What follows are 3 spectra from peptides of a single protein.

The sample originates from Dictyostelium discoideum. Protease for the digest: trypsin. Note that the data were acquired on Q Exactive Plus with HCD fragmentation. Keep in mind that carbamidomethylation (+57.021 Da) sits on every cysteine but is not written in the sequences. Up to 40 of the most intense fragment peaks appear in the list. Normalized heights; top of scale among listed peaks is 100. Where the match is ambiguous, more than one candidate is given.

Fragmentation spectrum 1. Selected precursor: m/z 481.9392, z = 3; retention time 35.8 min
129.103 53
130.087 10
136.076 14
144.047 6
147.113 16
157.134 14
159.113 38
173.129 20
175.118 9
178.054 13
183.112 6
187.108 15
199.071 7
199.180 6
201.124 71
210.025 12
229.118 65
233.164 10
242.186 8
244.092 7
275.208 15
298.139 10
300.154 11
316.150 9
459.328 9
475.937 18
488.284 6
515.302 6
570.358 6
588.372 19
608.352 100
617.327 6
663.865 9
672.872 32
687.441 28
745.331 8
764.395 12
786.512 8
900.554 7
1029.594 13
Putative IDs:
- VESVENVVEALKK - secure
Peak labels: y1-H2O (129.10) | y1-NH3 (130.09) | y1 (147.11) | internal SV-CO (159.11) | internal SV (187.11) | a2 (201.12) | b2 (229.12) | internal LK (242.19) | internal EN (244.09) | y2 (275.21) | b3-H2O (298.14) | internal VEA (300.15) | b3 (316.15) | y4 (459.33) | precursor-H2O+++ (475.94) | y9++ (515.30) | y5-H2O (570.36) | y5 (588.37) | y11++ (608.35) | y12-H2O++ (663.87) | y12++ (672.87) | y6 (687.44) | y7 (786.51) | y8 (900.55) | y9 (1029.59)

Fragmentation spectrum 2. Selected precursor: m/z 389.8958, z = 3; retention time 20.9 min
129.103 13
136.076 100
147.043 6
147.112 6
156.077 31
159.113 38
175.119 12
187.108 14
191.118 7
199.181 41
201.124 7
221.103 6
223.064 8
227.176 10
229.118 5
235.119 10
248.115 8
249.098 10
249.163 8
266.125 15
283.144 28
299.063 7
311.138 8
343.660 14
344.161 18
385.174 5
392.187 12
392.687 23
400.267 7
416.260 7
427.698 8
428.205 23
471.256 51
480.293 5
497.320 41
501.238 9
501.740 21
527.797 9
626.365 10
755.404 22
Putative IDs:
- IISVEEPPKR - secure
Peak labels: y1 (175.12) | a2 (199.18) | b2 (227.18) | y4++ (249.16) | y3 (400.27) | y8++ (471.26) | y4-NH3 (480.29) | y4 (497.32) | y9++ (527.80) | y5 (626.37) | y6 (755.40)

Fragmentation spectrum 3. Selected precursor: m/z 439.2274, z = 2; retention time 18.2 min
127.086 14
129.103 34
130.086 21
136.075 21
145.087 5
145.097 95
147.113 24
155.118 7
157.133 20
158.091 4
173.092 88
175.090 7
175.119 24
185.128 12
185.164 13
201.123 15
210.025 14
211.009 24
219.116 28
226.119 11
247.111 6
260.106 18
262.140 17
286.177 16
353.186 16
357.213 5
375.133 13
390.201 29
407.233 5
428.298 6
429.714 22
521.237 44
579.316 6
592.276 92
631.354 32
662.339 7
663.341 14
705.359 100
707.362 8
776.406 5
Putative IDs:
- TAIAMGADK - secure
Peak labels: y1-H2O (129.10) | y1-NH3 (130.09) | a2 (145.10) | y1 (147.11) | internal AI-CO (157.13) | b2 (173.09) | internal AI (185.13) | internal AMG (260.11) | y2 (262.14) | b3 (286.18) | y7++ (353.19) | b4 (357.21) | internal MGAD (375.13) | y4 (390.20) | y5 (521.24) | y6 (592.28) | y7 (705.36) | y8 (776.41)

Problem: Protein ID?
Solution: Electron transfer flavoprotein subunit beta (etfb, Q54YZ4).

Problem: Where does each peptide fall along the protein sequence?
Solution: TAIAMGADK (76-84), IISVEEPPKR (219-228), VESVENVVEALKK (234-246).

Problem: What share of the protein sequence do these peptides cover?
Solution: The sequence coverage is 32 of 250 residues, equal to 13%.